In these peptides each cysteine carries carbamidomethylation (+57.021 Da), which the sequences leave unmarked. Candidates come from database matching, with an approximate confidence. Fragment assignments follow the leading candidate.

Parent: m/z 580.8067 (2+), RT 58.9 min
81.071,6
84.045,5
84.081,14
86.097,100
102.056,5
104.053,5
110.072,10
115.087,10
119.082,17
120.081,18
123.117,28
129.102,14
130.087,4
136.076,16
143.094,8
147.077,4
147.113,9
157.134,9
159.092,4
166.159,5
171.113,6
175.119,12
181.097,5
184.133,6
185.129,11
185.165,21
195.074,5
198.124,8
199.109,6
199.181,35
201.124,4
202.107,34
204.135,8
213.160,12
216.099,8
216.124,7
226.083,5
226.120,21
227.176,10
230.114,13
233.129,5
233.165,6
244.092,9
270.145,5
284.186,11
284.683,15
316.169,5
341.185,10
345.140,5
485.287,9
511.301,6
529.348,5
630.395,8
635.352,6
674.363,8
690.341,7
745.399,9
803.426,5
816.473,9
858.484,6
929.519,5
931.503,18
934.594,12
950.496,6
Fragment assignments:
- y_1, 175.119
- y_4, 529.348
- y_5, 630.395
- y_6, 816.473
- y_7, 931.503
- b_2, 230.114
- b_3, 345.140
- immonium Q-NH3, 84.045
- immonium L/I, 86.097
- immonium W, 159.092
Possible identities:
1) TQDWTLQIR - 0.99
Chemical formula: C51H81N15O16 | Monoisotopic mass: 1159.5986 Da | Precursor mass error: +0.2 ppm | Share of listed intensity explained: 25% | Cleavages seen: 5 of 8 | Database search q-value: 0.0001 | From protein: Uncharacterized protein (Esi_0102_0071, D7FGX5) | Species: Ectocarpus siliculosus
Looks chimeric with: IINEPTAAALAYGLHGK [z=3] - y_1 147.113, y_2 204.135, b_2 227.176, y_5 511.301, y_6 674.363, y_7 745.399, y_8 858.484, y_9 929.519

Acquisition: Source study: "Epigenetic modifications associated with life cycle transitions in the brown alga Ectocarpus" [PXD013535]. The sample under study is from Ectocarpus siliculosus. Proteolysis was carried out with trypsin. Mass spectrometer: Q Exactive HF-X. Fragmentation method: HCD.